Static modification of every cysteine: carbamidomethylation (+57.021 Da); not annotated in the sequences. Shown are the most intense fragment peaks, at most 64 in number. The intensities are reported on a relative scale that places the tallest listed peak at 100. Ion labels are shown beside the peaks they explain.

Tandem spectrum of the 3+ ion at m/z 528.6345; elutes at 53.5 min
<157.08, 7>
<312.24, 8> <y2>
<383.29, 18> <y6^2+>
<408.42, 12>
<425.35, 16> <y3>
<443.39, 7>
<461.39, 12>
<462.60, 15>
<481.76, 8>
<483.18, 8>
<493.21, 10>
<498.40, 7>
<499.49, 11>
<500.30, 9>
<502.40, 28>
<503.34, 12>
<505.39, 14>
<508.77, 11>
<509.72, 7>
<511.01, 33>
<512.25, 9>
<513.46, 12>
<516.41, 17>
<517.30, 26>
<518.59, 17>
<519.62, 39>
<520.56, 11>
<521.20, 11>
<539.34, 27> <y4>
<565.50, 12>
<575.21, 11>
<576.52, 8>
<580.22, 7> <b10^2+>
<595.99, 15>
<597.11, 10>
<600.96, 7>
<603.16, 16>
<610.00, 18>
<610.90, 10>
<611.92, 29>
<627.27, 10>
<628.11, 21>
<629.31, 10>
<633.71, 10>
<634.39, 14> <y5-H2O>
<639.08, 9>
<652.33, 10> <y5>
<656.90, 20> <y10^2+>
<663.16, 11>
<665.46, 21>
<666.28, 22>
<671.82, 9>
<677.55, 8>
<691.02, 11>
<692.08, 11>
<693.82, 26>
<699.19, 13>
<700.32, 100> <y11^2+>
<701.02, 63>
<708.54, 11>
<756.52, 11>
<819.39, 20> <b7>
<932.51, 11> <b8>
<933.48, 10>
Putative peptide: ALSFREDILNLHR
Match confidence: confident, 99%
Precursor error: +14.9 ppm | Intensity explained: 24% | Residues whose order the peaks leave open: A1-L2, F4-D7, H12-R13

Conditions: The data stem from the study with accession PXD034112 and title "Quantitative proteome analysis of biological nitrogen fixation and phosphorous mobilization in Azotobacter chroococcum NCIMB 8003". The enzyme used for digestion was trypsin. For these measurements the instrument was Orbitrap Fusion and fragmentation was done by CID. Fragment m/z values are accurate only to about 0.5.